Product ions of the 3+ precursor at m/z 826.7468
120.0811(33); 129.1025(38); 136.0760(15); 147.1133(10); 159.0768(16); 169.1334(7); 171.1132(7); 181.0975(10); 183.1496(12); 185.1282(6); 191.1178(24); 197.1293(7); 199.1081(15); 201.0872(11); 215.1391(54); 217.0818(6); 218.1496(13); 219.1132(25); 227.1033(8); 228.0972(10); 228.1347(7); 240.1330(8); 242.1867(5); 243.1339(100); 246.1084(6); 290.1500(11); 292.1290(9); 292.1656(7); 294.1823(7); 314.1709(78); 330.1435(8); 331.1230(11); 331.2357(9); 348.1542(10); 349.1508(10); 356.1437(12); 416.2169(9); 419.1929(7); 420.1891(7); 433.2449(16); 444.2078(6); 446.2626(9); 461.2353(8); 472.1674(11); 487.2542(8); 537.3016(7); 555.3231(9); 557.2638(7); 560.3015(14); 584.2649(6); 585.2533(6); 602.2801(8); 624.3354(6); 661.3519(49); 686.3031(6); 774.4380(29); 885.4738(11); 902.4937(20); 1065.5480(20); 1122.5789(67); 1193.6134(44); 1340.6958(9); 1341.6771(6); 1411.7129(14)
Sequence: TGSENLTPTIKDPEEIEKFVGSS
How sure: 0.60
Other possibilities: none in contention
Observed mass: 2477.219 Da
Ion assignments:
ion	m/z
y6	624.3354
b2	159.0768
b3	246.1084
b6	602.2801
b19++	1065.5480
b3-H2O	228.0972
b5-NH3	472.1674
b6-H2O	584.2649
b6-NH3	585.2533
b7-NH3	686.3031
immonium F	120.0811

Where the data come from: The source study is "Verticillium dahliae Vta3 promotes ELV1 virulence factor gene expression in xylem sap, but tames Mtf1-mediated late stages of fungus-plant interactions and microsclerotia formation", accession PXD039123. Origin (species): Verticillium dahliae JR2. Recorded for this sample: strain: JR2; material: mycelium; medium: potato dextrose medium; time: 5 days growth; extract: GFP-Trap pull-down eluate. Protease: trypsin. These spectra were measured on Q Exactive HF. Fragment peaks have been charge-reduced to 1+ wherever their charge could be determined.